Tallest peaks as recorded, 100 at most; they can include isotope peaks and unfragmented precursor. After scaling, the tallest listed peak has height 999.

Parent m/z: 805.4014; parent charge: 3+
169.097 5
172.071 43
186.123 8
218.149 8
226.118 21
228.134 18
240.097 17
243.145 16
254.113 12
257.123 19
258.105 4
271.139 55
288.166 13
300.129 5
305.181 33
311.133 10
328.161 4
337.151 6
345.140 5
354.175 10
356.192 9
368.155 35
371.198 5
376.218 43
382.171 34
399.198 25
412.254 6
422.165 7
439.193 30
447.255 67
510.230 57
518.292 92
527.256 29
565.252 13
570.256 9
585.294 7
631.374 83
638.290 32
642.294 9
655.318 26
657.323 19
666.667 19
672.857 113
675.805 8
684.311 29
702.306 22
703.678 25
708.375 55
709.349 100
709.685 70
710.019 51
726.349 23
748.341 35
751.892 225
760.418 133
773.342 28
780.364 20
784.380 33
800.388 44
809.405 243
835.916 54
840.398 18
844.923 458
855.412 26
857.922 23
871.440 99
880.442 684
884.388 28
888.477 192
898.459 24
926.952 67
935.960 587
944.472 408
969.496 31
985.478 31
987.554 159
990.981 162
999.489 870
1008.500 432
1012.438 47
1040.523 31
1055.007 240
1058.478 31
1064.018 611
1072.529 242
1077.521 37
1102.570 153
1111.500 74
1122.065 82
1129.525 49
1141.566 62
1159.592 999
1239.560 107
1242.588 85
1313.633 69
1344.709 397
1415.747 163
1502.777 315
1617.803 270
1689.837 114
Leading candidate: GNVQQQAADSAK(cam)GDVQELAAASAK - 0.90
PTMs: carbamidomethylation on K12
Chemical formula: C98H164N32O39
Calculated monoisotopic mass: 2413.1833 Da
Bonds covered: 20 of 23
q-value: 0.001
Protein: Nucleic acid binding protein (LOC102601596, M1CKN2)
Residues: 259-282
Species: Solanum tuberosum
Measured neutral mass: 2413.182 Da
Peak identities: y12 at 1159.592; y20-H2O++ at 999.489; y18++ at 880.442; y21-NH3++ at 1064.018; y19-NH3++ at 935.960; y17++ at 844.923; y20++ at 1008.500; y19++ at 944.472; y13 at 1344.709; y15 at 1502.777; y16 at 1617.803; y16++ at 809.405; y21++ at 1072.529; y15++ at 751.892; y9 at 888.477; y14 at 1415.747; y11 at 1102.570; y8 at 760.418; y13++ at 672.857; y6 at 518.292; y7 at 631.374; y22++ at 1122.065; y5 at 447.255; b5-NH3 at 510.230; b3 at 271.139; y14++ at 708.375; y17-H2O++ at 835.916; y4 at 376.218; b2 at 172.071; b4-NH3 at 382.171; y3 at 305.181; b6-NH3 at 638.290; b5 at 527.256; b6 at 655.318; b4 at 399.198; b7 at 726.349; b8-NH3 at 780.364; QQ internal at 257.123; VQ internal at 228.134; QE-H2O internal at 240.097; a3 at 243.145; b3-NH3 at 254.113; VQQ internal at 356.192; y2 at 218.149; AADS internal at 345.140; QQA internal at 328.161; QE internal at 258.105

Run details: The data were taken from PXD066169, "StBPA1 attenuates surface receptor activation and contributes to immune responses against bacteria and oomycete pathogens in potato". The sample originates from Solanum tuberosum. GST-StBPA incubated with MBP-StBAK1 kinase domain (30°C, 40 min); FASP digestion with DTT/IAM and trypsin; nanoAcquity nanoLC on a C18 column with a 65 min gradient; Q Exactive, data-dependent top-10 MS/MS. Sample details: material: recombinant protein (GST-StBPA) in vitro kinase reaction; treatment: MBP-StBAK1 kinase domain. The sample was digested using trypsin. The instrument used was Q Exactive.